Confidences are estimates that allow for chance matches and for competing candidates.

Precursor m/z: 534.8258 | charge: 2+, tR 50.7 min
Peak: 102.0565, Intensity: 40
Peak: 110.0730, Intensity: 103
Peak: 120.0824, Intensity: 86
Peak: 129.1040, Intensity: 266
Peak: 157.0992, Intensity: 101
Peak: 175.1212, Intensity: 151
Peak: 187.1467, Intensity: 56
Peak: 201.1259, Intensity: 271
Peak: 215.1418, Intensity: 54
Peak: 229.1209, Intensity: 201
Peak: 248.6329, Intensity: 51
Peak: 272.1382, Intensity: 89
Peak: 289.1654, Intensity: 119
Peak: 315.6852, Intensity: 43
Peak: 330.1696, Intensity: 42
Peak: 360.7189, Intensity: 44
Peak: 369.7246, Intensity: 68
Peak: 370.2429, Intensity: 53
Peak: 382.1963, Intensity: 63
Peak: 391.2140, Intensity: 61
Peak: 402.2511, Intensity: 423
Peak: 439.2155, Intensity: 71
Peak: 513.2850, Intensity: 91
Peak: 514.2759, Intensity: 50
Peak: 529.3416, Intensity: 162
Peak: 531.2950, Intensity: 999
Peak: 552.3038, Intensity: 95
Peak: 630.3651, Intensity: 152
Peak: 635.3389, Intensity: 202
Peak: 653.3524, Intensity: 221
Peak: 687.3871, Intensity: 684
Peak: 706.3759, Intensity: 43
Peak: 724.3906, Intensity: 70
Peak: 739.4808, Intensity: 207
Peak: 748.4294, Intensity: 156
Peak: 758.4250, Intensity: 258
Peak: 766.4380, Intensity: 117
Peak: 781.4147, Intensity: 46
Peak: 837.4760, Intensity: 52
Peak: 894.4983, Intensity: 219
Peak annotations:
529.3416: y5
739.4808: y7 +PL
370.2429: y7(2+)
229.1209: b2 +DL
330.1696: b3 +T
129.1040: y1-H2O
201.1259: a2
Interpretation: DLTPLPTALK - 90%
Modified residues: none
Calculated monoisotopic mass: 1067.6227 Da
Intensity explained: 19%
Cleavages seen: 3 of 9
Order not fixed by the main ion series: D1-L2, P4-L5, P6-K10

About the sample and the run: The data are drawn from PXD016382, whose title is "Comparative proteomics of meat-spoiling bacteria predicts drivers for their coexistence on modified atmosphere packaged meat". Sample conditions: material: bacterial cells; medium: meat simulation medium; time: exponential growth phase. Digestion was done with trypsin. Fragmentation was carried out by HCD, with Q Exactive HF-X as the instrument.